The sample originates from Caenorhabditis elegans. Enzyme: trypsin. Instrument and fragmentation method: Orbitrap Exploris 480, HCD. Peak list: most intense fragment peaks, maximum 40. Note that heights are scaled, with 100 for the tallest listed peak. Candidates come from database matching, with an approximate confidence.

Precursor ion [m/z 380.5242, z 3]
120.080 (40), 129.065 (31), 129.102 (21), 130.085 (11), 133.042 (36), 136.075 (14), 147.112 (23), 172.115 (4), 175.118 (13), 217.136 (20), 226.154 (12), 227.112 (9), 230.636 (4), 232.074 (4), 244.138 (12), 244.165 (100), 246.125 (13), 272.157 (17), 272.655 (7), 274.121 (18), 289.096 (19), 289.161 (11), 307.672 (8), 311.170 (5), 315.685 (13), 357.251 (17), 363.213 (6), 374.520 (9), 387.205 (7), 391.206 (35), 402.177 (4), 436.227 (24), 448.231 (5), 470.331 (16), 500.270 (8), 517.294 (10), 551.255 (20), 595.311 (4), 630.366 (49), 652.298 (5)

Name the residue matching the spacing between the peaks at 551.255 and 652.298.
With a residue mass of 101.048, threonine (T) matches the gap of 101.043.

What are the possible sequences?
SRFPTDFNR
How sure: almost certain

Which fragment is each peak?
immonium F = 120.080 | y1 = 175.118 | b2-NH3 = 227.112 | b2 = 244.138 | y2 = 289.161 | a3 = 363.213 | parent-H2O+++ = 374.520 | b3 = 391.206 | y3 = 436.227 | y4 = 551.255 | y5 = 652.298

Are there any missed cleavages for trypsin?
The sequence shows 1: after R2.

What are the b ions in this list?
b2 and b3.